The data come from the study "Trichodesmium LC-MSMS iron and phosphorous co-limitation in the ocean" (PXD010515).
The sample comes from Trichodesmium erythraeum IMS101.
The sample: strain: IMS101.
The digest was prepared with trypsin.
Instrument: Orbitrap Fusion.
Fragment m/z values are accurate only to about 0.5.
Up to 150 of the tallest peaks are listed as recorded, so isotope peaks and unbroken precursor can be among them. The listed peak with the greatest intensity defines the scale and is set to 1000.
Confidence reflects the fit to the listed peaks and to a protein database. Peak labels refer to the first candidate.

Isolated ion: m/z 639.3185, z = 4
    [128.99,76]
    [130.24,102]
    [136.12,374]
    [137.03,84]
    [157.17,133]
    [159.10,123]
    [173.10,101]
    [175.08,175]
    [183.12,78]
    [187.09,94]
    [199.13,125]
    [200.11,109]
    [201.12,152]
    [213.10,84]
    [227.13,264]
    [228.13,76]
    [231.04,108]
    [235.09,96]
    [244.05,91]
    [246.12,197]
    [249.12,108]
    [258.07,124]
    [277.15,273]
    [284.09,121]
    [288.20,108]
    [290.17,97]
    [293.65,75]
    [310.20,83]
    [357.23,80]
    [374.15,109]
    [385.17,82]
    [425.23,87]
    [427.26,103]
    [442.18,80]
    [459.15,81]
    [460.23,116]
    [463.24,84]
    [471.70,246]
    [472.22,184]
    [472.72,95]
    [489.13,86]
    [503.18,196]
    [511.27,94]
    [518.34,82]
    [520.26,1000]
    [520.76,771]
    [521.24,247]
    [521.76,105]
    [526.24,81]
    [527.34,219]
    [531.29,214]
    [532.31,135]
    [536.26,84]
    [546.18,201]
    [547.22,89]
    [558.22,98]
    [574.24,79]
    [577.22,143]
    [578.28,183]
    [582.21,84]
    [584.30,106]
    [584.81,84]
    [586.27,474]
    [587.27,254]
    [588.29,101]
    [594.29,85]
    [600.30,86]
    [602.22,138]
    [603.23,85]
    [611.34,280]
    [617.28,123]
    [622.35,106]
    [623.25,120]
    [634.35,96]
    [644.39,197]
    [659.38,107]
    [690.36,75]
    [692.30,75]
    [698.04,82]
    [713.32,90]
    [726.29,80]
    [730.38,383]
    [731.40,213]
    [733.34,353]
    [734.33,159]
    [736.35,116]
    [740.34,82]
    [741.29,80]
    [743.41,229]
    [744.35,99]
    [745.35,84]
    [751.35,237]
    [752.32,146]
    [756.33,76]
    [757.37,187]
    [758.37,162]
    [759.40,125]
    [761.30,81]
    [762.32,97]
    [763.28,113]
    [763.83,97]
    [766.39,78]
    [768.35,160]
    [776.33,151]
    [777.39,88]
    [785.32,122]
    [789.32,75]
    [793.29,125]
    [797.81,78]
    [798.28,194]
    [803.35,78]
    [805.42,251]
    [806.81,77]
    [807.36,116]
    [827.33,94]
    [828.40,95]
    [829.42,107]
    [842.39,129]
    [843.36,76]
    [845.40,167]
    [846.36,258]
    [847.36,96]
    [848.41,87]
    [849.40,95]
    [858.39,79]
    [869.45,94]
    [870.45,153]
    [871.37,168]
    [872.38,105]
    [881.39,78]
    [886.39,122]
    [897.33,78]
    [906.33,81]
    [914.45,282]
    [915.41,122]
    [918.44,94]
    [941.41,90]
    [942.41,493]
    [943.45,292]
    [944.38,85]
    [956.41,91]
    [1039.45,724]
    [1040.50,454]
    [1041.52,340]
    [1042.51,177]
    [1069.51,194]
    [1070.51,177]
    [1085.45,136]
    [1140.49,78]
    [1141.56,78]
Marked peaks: 175.08 -> y1 +R, 459.15 -> y3 +HF, 546.18 -> y4 +S, 659.38 -> y5 +L, 730.38 -> y6 +A, 845.40 -> y7 +D, 942.41 -> y8 +P, 1039.45 -> y9 +P, 520.26 -> y9 2+, 634.35 -> y11 2+ +EV, 726.29 -> y18 3+, 622.35 -> b5, 751.35 -> b6 +E, 914.45 -> b7 +Y, 1140.49 -> b9 +PE, 644.39 -> b10 2+ +F, 806.81 -> b13 2+ +EVP, 442.18 -> y3-NH3, 713.32 -> y6-NH3, 828.40 -> y7-NH3, 249.12 -> b2-NH3, 733.34 -> b6-H2O, 897.33 -> b7-NH3, 136.12 -> immonium Y, 159.10 -> immonium W, 547.22 -> y4 iso1, 731.40 -> y6 iso1, 752.32 -> b6 iso1, 915.41 -> b7 iso1, 943.45 -> y8 iso1, 1040.50 -> y9 iso1
ID: KHLGWEYPEFEVPPDALSHFR
Match confidence: secure
PTMs: none
Calculated mass: 2553.2441 Da
Mass error: +0.3 ppm
Explained intensity: 31%
Cleavages seen: 14 of 20
Source protein: Transketolase (Tery_0450, Q119B5)
Species: Trichodesmium erythraeum
Order not shown by the fragments: K1-L3, G4-W5, P8-E9, E11-V12, H19-F20